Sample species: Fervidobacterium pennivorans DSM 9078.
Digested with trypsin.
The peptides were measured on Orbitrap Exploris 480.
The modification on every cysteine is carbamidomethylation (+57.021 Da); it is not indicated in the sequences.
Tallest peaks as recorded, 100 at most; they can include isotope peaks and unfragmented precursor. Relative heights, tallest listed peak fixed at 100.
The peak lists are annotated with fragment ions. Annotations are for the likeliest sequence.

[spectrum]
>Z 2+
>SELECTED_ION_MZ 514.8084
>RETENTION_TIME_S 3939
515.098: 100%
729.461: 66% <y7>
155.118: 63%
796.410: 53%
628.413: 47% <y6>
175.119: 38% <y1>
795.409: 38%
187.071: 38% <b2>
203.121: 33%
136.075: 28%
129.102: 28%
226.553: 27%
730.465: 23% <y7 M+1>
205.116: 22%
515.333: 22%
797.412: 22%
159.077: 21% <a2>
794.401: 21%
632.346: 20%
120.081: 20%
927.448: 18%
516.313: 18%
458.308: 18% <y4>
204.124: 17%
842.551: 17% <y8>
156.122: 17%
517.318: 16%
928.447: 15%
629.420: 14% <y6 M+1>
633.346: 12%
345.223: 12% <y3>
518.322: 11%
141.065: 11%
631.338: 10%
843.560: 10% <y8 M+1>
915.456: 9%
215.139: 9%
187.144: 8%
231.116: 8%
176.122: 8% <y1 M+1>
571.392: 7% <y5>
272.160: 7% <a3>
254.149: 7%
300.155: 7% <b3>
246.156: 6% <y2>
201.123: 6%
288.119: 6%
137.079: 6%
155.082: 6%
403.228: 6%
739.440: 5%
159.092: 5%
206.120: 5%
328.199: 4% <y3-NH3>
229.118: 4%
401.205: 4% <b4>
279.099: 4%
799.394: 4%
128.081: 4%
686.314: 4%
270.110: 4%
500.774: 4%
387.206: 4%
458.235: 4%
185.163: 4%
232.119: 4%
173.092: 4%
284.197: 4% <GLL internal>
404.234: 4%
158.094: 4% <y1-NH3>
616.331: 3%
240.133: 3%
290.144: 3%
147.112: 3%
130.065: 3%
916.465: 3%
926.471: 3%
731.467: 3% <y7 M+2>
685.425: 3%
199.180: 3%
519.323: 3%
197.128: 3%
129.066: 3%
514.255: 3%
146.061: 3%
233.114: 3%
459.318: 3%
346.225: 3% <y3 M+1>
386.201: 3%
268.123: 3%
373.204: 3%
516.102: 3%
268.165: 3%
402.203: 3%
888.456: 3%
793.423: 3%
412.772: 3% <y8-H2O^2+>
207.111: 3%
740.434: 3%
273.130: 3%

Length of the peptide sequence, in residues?
It has 10 residues.

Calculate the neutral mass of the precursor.
In daltons, 1027.602, from (m/z − 1.00728) × 2.

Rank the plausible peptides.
{"GELTGLLVAR": 0.99}